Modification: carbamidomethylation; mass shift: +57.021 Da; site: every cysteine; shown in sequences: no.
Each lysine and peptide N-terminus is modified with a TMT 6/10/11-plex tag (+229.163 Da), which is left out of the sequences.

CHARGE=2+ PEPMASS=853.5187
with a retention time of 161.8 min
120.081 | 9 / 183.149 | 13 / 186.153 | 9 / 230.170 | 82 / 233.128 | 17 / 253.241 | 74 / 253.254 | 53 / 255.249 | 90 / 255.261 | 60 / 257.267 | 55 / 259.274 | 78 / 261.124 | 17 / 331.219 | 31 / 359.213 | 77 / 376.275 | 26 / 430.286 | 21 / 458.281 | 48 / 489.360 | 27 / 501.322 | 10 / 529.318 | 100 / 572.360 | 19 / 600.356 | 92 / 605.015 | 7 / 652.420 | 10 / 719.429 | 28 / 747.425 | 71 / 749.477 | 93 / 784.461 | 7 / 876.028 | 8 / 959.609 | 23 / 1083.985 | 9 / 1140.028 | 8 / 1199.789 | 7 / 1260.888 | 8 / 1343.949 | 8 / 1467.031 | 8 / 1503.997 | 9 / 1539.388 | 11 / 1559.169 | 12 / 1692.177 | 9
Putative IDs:
  EVAAFPLPYLK, 0.99
Modified residues: only the fixed ones; Calculated mass: 1705.0220 Da; Mass error: +0.5 ppm; Intensity explained: 60%; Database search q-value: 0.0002; Protein: Glycine cleavage system P protein (MGAL_10B068987, A0A8B6EPE6); Residues: 580-590; Taxon: Mytilus galloprovincialis; Observed mass: 1705.023 Da
Peaks accounted for:
m/z 376.275: y(1)
m/z 489.360: y(2)
m/z 652.420: y(3)
m/z 749.477: y(4)
m/z 959.609: y(6)
m/z 359.213: b(1)
m/z 458.281: b(2)
m/z 529.318: b(3)
m/z 600.356: b(4)
m/z 747.425: b(5)
m/z 331.219: a(1)
m/z 430.286: a(2)
m/z 501.322: a(3)
m/z 572.360: a(4)
m/z 719.429: a(5)
m/z 233.128: internal PY-CO
m/z 261.124: internal PY
m/z 120.081: imm F
m/z 230.170: intact tag

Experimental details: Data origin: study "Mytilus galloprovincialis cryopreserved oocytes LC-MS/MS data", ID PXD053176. The sample comes from Mytilus galloprovincialis. Conditions of this sample: material: oocytes; multiplexed conditions: seawater control, DMSO 1.5 M, ethylene glycol 1.5 M, each cryoprotectant with flash freezing or monitored slow freezing; fraction: 6. The peptides result from digestion with trypsin. Spectra were acquired on LTQ Orbitrap Elite.